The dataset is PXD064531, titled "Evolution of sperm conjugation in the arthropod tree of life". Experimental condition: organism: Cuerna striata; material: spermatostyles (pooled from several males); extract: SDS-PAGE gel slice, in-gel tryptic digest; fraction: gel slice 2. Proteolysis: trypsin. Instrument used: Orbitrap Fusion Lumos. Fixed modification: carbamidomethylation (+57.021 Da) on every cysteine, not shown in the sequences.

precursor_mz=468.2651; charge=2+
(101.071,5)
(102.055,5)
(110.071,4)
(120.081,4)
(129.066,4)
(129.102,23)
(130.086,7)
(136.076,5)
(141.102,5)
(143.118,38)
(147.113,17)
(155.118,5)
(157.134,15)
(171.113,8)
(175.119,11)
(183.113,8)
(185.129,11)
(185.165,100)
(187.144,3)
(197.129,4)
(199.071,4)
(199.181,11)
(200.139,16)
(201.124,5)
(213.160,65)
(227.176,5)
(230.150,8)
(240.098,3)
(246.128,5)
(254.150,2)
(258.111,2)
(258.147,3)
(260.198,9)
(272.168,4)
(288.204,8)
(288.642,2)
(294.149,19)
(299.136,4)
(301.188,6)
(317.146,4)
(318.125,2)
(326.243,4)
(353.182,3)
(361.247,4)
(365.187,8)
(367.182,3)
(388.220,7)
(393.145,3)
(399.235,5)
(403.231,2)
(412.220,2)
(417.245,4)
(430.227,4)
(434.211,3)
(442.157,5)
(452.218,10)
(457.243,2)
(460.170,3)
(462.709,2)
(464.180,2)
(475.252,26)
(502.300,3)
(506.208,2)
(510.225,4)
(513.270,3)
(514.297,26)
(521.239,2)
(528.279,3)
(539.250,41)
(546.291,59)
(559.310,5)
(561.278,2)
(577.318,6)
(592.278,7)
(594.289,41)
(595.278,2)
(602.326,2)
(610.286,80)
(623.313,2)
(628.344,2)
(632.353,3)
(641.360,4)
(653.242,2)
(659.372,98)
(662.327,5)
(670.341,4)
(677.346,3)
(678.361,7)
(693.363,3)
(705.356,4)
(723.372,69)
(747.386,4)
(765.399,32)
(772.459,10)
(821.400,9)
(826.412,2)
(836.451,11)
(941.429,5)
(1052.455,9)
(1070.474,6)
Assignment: VLIASSAM[+15.9949]K - almost certain, 99%
Modifications: oxidation on M8
Formula: C40H74N10O13S
Precursor mass error: -0.1 ppm
Share of listed intensity explained: 60%
Bonds covered: 8 of 8
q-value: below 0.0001
Measured neutral mass: 934.516 Da
Fragment matches:
129.102 → y1-H2O
130.086 → y1-NH3
147.113 → y1
185.165 → a2
213.160 → b2
230.150 → y2-CH4SO
294.149 → y2
301.188 → y3-CH4SO
317.146 → internal ASSA
326.243 → b3
353.182 → y7-H2O++
365.187 → y3
388.220 → y4-CH4SO
393.145 → internal SSAM[+15.9949]
434.211 → y4-H2O
452.218 → y4
475.252 → y5-CH4SO
521.239 → y5-H2O
539.250 → y5
546.291 → y6-CH4SO
592.278 → y6-H2O
610.286 → y6
659.372 → y7-CH4SO
705.356 → y7-H2O
723.372 → y7
772.459 → y8-CH4SO
836.451 → y8
Looks chimeric with: GISTSETLK, charge 2, m/z 468.26; its peaks: b2 171.113, b3 258.147, y2 260.198, y3 361.247, y5 577.318, y7 765.399